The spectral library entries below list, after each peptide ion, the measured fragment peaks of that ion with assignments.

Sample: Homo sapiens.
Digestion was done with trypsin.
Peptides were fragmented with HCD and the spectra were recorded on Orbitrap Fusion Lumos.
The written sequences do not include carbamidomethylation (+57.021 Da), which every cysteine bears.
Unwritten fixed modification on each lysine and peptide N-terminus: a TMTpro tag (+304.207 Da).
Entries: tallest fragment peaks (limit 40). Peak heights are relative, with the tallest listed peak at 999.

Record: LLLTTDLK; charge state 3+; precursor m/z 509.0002
531.382,"999" (b2)
451.319,"884" (y1)
644.466,"585" (b3)
418.298,"458" (b1)
564.403,"361" (y2)
178.405,"298"
679.430,"210" (y3)
961.588,"156" (b6)
727.503,"105" (b4-18)
178.412,"101"
780.478,"99" (y4)
745.514,"92" (b4)
185.091,"89"
390.303,"80" (a1)
305.214,"78" (intact tag)
201.123,"75"
300.118,"59" (internal-TTD-18)
405.774,"58"
230.170,"52"
503.387,"51" (a2)
217.081,"51" (internal-TD)
616.471,"47" (a3)
373.260,"41"
400.782,"38"
388.287,"36"
845.503,"35"
661.420,"35" (y3-18)
189.086,"32" (internal-TD-28)
530.380,"31"
646.408,"31"
423.255,"31"
450.316,"30"
171.076,"29"
762.468,"27" (y4-18)
167.081,"27"
282.107,"27"
318.129,"25" (internal-TTD)
701.486,"24"
881.527,"24" (y5)
414.778,"24"
Posterior probability: 0.99

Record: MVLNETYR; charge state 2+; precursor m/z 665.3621
1169.576,"999"
1174.594,"965"
1168.577,"869"
1173.590,"750"
1172.587,"625"
178.409,"447"
175.119,"258" (y1)
439.229,"247" (y3)
1167.579,"239"
535.323,"215" (b2)
436.255,"181" (b1)
894.466,"169" (y7)
891.492,"161" (b5)
648.407,"158" (b3)
762.450,"147" (b4)
1100.550,"116"
1157.571,"115"
1151.552,"107"
795.398,"105" (y6)
992.539,"101" (b6)
1156.569,"100"
321.155,"98" (y2-17)
136.076,"90" (imm Y)
1025.506,"79"
230.170,"73"
338.182,"68" (y2)
1097.540,"68"
1155.566,"68"
1203.592,"65"
178.402,"62"
1201.587,"61"
682.314,"59" (y5)
1197.571,"59"
581.361,"54"
643.349,"54"
1084.536,"53"
697.391,"53"
237.123,"52"
1200.581,"52"
1154.562,"52"
Posterior probability: 0.99